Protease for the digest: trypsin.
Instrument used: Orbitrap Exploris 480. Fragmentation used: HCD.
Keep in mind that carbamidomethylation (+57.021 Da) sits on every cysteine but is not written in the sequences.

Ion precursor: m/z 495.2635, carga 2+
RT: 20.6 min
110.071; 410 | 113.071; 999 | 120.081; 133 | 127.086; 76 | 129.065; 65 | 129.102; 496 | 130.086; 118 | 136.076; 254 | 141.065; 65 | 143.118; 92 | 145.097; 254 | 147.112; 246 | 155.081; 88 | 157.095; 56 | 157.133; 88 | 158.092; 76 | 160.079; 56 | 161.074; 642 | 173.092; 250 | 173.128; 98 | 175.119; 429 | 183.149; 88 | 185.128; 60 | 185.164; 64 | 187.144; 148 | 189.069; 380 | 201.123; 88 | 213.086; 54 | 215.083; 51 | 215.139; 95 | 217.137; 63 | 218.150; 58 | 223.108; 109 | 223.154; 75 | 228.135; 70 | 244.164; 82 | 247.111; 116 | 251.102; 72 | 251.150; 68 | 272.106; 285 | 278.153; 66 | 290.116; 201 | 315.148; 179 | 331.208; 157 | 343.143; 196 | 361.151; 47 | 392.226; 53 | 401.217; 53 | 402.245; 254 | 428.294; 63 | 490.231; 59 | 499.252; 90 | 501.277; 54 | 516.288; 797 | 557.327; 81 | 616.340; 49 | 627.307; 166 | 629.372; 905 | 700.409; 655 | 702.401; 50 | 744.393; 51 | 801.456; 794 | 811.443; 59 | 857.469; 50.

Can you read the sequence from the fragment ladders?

Taking the precursor at m/z 495.2635 with its charge of 2+, we get a neutral mass of 988.512 Da.

y series, C-terminal residue first, counted from water plus a proton (19.018):
y1 175.119: +156.101 = R
y? 331.208: +156.089 = a mass that would fit R, or G + V
y? 402.245: +71.037 = A
y? 516.288: +114.043 = N
y? 629.372: +113.084 = L/I
y? 700.409: +71.037 = A
y? 801.456: +101.047 = T
Subtracting the last y ion from MH+: 188.06 = a mass that would fit G + M, or S + T

b ions in order from the N-terminus, measured from a proton (1.007):
b2 189.069: +188.062 = a mass that would fit G + M, or S + T
b3 290.116: +101.047 = T
b4 361.151: +71.035 = A

Putting the steps together: (188.062 Da)TALNA(156.089 Da)R. This is not a full sequence. Mass does not tell L from I, so L stands for either.

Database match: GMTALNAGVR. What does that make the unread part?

188.062 = GM (calculated 188.062)
156.089 = GV (calculated 156.090)
Whole peptide: calculated 988.512 Da, measured 988.512.

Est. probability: 99%
What each peak is: 629.372 -> y6; 516.288 -> y5; 801.456 -> y8; 700.409 -> y7; 161.074 -> a2; 129.102 -> internal GV-CO; 175.119 -> y1; 189.069 -> b2; 272.106 -> b3-H2O; 145.097 -> internal TA-CO; 402.245 -> y4; 173.092 -> internal TA; 290.116 -> b3; 343.143 -> b4-H2O; 331.208 -> y3; 155.081 -> internal TA-H2O; 157.133 -> internal AL-CO; 158.092 -> y1-NH3; 228.135 -> internal LN; 129.065 -> internal AG; 185.128 -> internal AL; 157.095 -> internal GV; 392.226 -> y8-H2O^2; 361.151 -> b4